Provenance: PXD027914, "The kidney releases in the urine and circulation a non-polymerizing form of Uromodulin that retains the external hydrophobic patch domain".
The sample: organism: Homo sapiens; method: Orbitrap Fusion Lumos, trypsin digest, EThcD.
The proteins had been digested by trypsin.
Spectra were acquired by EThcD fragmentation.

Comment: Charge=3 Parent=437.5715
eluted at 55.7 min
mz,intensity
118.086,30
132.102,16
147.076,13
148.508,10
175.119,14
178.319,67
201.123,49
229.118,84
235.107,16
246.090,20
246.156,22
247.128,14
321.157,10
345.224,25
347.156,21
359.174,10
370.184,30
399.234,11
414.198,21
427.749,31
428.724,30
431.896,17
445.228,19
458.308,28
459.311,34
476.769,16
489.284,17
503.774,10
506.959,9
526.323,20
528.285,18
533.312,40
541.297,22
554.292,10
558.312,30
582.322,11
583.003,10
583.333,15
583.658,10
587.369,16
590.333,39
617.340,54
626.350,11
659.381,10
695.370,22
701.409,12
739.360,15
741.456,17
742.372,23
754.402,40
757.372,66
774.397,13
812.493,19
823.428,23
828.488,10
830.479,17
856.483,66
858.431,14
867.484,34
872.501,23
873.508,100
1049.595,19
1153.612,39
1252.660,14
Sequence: MNLLQHIAQSR - 99%
Intensity explained: 29%
Bonds covered: 8 of 10
Neutral mass: 1309.693 Da
Order taken from the database: A8-S10
Ions assigned: {"175.119": "y1", "246.090": "b2", "359.174": "b3", "431.896": "precursor-NH3+++", "445.228": "z4", "476.769": "y8++", "489.284": "c4", "533.312": "y9++", "558.312": "z5", "582.322": "z10++", "590.333": "y10++", "617.340": "c5", "695.370": "z6", "754.402": "c6", "823.428": "z7", "867.484": "c7", "1049.595": "z9", "1153.612": "c10"}
Looks chimeric with: DLGQLVAR, 2+, precursor 436.25. Ions: b2 229.118, y2 246.156, y3 345.224, b4 414.198, y4 458.308, b6 626.350